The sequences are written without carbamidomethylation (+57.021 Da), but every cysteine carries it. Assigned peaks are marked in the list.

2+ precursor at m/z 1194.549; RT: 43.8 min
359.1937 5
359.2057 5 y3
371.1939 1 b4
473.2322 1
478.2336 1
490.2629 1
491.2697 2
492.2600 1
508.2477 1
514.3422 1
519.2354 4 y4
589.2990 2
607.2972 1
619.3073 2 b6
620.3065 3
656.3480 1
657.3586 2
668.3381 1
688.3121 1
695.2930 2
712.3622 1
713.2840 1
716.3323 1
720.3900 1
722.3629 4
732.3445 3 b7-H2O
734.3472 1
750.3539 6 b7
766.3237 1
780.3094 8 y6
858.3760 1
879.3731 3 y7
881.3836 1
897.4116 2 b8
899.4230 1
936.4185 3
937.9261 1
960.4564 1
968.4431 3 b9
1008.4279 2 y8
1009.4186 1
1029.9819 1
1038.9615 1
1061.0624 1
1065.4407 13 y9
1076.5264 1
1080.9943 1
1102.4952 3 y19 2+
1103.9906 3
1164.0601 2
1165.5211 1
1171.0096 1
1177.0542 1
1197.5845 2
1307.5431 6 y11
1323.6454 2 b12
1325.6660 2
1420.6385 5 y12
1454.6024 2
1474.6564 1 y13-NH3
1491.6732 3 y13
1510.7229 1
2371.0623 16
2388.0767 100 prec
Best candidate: ALEGFTMFALNQGEVCTCPSR (prob. 99%)
PTMs: only the fixed ones; Elemental formula: C101H158N28O33S3; Theoretical neutral mass: 2387.0708 Da; Taxon: Caulobacter vibrioides; Observed mass: 2387.083 Da; Stretches of unproven order: A1-L2, E3-G4, F5-T6, N11-Q12, C16-T17, P19-R21

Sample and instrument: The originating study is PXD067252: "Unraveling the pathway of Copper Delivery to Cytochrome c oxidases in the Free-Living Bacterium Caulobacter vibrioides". Taxonomy: Caulobacter vibrioides NA1000. Proteolysis was carried out with trypsin. Acquisition instrument: timsTOF Pro.